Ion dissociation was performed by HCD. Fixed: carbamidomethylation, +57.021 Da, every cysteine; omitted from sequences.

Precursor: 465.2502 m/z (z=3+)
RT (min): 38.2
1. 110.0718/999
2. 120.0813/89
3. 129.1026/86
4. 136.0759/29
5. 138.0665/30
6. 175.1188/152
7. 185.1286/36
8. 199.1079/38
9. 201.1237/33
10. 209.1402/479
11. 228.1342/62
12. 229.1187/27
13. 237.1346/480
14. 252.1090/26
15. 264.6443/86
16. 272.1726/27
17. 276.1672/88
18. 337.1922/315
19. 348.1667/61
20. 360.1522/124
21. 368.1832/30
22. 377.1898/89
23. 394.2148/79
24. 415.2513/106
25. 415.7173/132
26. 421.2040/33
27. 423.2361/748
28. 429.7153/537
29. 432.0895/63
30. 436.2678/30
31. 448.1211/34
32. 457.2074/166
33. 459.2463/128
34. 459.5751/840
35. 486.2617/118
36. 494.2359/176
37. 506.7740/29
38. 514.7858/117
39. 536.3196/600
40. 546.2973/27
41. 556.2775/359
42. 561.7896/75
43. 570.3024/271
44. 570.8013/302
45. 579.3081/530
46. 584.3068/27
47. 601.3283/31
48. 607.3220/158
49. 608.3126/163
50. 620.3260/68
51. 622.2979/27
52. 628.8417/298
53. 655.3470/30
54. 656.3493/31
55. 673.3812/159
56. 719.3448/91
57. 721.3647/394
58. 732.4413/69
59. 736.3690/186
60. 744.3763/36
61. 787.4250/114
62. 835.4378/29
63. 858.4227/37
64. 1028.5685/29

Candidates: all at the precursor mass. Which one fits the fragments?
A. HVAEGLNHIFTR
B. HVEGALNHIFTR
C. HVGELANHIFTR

Pick B, HVEGALNHIFTR. Matched b and y ions per candidate: 17 for A, 19 for B and 16 for C.

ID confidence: 99%
Annotation: 175.1188 y1+; 276.1672 y2+; 423.2361 y3+; 536.3196 y4+; 673.3812 y5+; 337.1922 y5++; 787.4250 y6+; 394.2148 y6++; 1028.5685 y9+; 514.7858 y9++; 579.3081 y10++; 628.8417 y11++; 237.1346 b2+; 494.2359 b5+; 607.3220 b6+; 721.3647 b7+; 858.4227 b8+; 429.7153 b8++; 486.2617 b9++; 656.3493 y5-NH3+; 570.3024 y10-H2O++; 620.3260 y11-NH3++; 348.1667 b3-H2O+; 421.2040 b8-NH3++; 209.1402 a2+; 459.2463 parent-H2O+++; 459.5751 parent-NH3+++; 185.1286 internal AL; 201.1237 internal VE-CO; 228.1342 internal LN; 229.1187 internal VE; 252.1090 internal NH; 110.0718 imm H; 120.0813 imm F; 570.8013 y10-H2O++ isotope